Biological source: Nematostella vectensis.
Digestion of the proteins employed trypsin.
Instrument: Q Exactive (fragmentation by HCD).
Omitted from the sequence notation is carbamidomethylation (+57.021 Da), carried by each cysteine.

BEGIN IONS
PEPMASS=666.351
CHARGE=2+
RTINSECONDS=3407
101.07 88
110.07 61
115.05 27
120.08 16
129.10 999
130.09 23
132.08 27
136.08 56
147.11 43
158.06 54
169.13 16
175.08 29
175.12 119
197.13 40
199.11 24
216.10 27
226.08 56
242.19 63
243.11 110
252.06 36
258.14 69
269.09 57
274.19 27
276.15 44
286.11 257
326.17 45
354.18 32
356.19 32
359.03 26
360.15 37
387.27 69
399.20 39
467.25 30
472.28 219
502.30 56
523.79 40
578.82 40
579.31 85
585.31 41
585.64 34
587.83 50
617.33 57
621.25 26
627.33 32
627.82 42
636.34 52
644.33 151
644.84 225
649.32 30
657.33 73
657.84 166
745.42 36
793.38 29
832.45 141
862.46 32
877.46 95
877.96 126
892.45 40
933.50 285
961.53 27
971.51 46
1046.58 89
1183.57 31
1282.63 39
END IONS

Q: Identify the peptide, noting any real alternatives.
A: [Carbamyl]-NQLTSKDDIVR (0.90)

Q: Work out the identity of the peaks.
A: Imm-Q (101.07) | b1 (158.06) | y1 (175.12) | b2-NH3 (269.09) | y2 (274.19) | b2 (286.11) | y3 (387.27) | b3 (399.20) | y8++ (467.25) | y4 (502.30) | y9++ (523.79) | y10-H2O++ (578.82) | y10-NH3++ (579.31) | y10++ (587.83) | y5 (617.33) | prec-NH3++ (657.84) | y6 (745.42) | y7 (832.45) | y8 (933.50) | y9 (1046.58)

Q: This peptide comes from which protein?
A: Importin N-terminal domain-containing protein (NEMVEDRAFT_v1g182805, A7RWP4), residues 63 to 73.

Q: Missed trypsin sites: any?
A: 1 missed, following K6.

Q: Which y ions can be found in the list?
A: y1, y2, y3, y4, y5, y6, y7, y8, y9 and y10.

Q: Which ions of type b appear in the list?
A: b1, b2 and b3.